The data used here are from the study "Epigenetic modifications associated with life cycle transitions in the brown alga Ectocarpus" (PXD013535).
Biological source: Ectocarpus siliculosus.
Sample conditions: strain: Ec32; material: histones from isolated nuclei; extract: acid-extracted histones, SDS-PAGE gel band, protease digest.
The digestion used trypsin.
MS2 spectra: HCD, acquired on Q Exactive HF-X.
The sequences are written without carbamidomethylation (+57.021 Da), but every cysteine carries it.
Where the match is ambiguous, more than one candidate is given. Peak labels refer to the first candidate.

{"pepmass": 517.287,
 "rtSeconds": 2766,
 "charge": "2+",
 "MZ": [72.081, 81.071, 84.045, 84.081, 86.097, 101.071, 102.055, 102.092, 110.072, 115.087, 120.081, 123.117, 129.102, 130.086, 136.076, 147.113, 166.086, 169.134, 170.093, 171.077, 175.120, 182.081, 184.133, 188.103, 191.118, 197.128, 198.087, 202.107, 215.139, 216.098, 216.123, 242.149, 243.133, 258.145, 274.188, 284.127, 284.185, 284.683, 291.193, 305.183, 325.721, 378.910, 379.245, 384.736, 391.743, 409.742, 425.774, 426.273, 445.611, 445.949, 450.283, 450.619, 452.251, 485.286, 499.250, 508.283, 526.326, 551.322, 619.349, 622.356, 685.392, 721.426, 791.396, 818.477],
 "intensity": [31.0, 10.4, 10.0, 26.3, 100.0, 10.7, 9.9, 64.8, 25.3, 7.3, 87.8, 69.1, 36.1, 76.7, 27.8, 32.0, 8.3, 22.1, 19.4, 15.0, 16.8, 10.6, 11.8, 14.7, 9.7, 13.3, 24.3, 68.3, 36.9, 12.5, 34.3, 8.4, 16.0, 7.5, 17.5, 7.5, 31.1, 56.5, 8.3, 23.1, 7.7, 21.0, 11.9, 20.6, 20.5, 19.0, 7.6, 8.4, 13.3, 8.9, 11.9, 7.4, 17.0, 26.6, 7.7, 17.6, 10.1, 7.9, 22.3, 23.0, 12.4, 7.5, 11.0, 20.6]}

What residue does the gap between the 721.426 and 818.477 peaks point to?
For a gap of 97.051, the match is proline (P), with residue mass 97.053.

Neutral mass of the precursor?
M = (m/z − 1.00728) × 2 = 1032.559 Da.

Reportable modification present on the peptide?
No, there is none to report.

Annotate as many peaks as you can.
{"147.113": "y1 +K", "305.183": "y3 +GT", "452.251": "y4 +F", "551.322": "y5 +V", "622.356": "y6 +A", "721.426": "y7 +V", "818.477": "y8 +P", "409.742": "y8++", "216.098": "b2 +QS", "129.102": "y1-H2O", "130.086": "y1-NH3", "198.087": "b2-H2O", "101.071": "a1", "188.103": "a2", "508.283": "prec-H2O++", "72.081": "V immonium", "84.045": "Q-NH3 immonium", "84.081": "K-NH3 immonium", "120.081": "F immonium"}

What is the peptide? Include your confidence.
#1 QSPVAVFGTK [confident, 99%]

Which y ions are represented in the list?
y1, y3, y4, y5, y6, y7 and y8.